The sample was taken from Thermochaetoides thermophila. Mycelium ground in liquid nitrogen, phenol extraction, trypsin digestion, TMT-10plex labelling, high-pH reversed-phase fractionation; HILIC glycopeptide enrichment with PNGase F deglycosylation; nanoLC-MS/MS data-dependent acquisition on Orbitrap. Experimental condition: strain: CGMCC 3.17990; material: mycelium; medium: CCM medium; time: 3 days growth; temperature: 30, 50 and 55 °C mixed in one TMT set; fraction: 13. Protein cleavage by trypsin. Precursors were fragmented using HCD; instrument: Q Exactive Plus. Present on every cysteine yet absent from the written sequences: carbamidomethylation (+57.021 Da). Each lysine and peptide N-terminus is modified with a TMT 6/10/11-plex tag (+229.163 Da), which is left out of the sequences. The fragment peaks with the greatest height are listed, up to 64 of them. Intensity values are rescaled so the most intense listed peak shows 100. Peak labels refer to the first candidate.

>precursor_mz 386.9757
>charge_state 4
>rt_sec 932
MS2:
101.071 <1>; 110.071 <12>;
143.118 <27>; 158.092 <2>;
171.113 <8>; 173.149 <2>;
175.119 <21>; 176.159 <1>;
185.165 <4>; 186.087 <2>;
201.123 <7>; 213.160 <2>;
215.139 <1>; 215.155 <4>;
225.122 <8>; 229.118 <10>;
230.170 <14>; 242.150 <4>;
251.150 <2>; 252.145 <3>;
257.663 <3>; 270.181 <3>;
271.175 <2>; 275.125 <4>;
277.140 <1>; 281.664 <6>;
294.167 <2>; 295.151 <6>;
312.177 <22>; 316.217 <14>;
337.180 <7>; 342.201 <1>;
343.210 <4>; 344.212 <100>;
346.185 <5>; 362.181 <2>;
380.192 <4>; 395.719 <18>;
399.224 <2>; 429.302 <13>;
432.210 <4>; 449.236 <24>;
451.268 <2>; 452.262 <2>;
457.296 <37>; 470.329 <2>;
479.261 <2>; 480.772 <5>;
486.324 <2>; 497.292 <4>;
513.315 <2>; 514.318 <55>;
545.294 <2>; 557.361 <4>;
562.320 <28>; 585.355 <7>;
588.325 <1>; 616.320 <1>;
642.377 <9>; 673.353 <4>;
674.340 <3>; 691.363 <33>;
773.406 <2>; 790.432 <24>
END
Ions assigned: {"110.071": "imm H", "143.118": "int(LG-CO)", "158.092": "y1-NH3", "171.113": "int(LG)", "175.119": "y1", "185.165": "int(IV-CO)", "186.087": "int(GAG)", "201.123": "int(VE-CO)", "213.160": "int(IV)", "225.122": "y3^2", "229.118": "int(VE)", "230.170": "cleaved tag", "242.150": "int(LGA)", "251.150": "int(LH)", "270.181": "int(GIV)", "275.125": "int(HH)", "281.664": "y4^2", "294.167": "y2-H2O", "295.151": "y2-NH3", "312.177": "y2", "316.217": "a1", "337.180": "y5-H2O^2", "342.201": "int(IVE)", "344.212": "b1", "346.185": "y5^2", "362.181": "int(ELH-H2O)", "380.192": "int(ELH)", "395.719": "y6^2", "399.224": "int(GIVE)", "429.302": "a2", "432.210": "y3-NH3", "449.236": "y3", "452.262": "y7^2", "457.296": "b2", "479.261": "int(VELH)", "480.772": "y8^2", "486.324": "a3", "497.292": "b3-NH3", "514.318": "b3", "545.294": "y4-NH3", "557.361": "a4", "562.320": "y4", "585.355": "b4", "642.377": "b5", "673.353": "y5-H2O", "674.340": "y5-NH3", "691.363": "y5", "773.406": "y6-NH3", "790.432": "y6"}
Potential peptides:
  NLGAGIVELHHR | very high
Error: -3.2 ppm | Intensity explained: 95% | Bond coverage: 11 of 11 | Source protein: Long-chain fatty acid CoA ligase-like protein (CTHT_0008560, G0S032) | Location: 109-120 | Protein's organism: Chaetomium thermophilum | Order not shown by the fragments: none